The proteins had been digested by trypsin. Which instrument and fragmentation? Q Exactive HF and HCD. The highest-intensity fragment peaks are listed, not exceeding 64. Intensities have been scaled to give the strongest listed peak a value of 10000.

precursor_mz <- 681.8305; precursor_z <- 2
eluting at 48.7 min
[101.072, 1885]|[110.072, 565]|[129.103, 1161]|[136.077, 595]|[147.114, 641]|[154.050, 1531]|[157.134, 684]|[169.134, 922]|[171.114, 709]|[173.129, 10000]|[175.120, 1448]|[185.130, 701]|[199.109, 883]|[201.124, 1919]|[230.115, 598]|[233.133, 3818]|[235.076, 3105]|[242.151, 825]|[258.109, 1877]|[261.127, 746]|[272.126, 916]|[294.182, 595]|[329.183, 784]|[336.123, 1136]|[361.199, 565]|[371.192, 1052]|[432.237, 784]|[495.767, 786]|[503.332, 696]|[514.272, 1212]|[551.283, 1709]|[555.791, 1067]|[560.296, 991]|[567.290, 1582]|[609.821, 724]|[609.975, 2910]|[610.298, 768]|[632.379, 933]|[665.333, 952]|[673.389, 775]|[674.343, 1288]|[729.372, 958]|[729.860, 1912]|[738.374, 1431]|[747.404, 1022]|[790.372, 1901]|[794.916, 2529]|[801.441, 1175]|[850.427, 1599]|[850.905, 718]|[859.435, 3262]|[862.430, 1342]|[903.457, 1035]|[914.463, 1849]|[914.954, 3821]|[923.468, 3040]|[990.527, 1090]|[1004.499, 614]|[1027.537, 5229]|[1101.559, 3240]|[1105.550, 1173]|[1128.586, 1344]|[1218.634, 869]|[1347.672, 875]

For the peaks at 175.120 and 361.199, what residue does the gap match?
The step is 186.079; tryptophan (W) has residue mass 186.079 and matches it.

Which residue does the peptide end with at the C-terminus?
Arginine, i.e. R.

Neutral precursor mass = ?
1361.646 Da; that is (m/z − 1.00728) times 2.

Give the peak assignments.
101.072 is Imm-Q | 175.120 is y1 | 235.076 is b2 | 272.126 is b3-CH4SO | 336.123 is b3 | 361.199 is y2 | 432.237 is y3 | 514.272 is y8^2+ | 555.791 is y9-H2O^2+ | 560.296 is y4 | 801.441 is y6 | 1027.537 is y8 | 1128.586 is y9

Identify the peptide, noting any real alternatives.
SM(ox)TPEQLQAWR
Assignment confidence: very strong, 99%
Also possible: none

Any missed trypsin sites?
Missed sites: 0.

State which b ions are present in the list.
b2 and b3.

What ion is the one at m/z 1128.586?
Peak at m/z 1128.586, assigned y9: the last 9 residues (TPEQLQAWR), charge 1+.